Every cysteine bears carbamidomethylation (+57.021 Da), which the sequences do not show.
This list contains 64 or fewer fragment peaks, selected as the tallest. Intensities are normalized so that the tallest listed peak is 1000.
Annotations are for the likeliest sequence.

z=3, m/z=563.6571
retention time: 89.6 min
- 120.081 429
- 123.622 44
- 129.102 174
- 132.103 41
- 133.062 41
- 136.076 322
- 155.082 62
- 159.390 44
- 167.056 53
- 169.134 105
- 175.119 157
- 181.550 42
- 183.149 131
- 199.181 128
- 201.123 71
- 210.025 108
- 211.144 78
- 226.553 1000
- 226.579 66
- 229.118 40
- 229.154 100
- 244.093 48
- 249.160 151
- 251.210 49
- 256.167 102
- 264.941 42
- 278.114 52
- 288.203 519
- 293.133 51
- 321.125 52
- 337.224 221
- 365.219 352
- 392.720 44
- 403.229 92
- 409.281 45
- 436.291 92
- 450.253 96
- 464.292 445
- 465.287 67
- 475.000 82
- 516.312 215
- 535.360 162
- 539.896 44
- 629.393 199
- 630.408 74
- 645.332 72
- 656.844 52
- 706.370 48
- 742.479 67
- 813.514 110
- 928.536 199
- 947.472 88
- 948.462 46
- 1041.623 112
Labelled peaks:
ion	m/z
y1 +R	175.119
y2 +L	288.203
y3 +D	403.229
y4 +L	516.312
y5 +I	629.393
y6 +L	742.479
y7 +A	813.514
y8 +D	928.536
y9 +I	1041.623
b8	947.472
a2	249.160
imm. Y	136.076
Candidates, best first:
1) LYDQKIDALILDLR, near certain
Molecular formula: C77H129N19O23
Monoisotopic mass: 1687.9509 Da
Intensity explained: 30%
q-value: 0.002
Protein: S41 family peptidase (CBS1_07270, A0ABX5QTT9)
Residues: 224-237
Taxon: Fervidobacterium changbaicum
Residues the ladder does not order: L1-K5

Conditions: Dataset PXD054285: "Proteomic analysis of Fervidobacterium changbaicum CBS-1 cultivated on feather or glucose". Species: Fervidobacterium changbaicum. Bead-beating protein extraction, short SDS-PAGE migration, single band excision, cysteine alkylation, trypsin digestion; Exploris 480 data-dependent acquisition, label-free spectral counting. Recorded for this sample: strain: CBS-1; genome: CP026721. Protease for the digest: trypsin. The experiment used Orbitrap Exploris 480 as its mass spectrometer.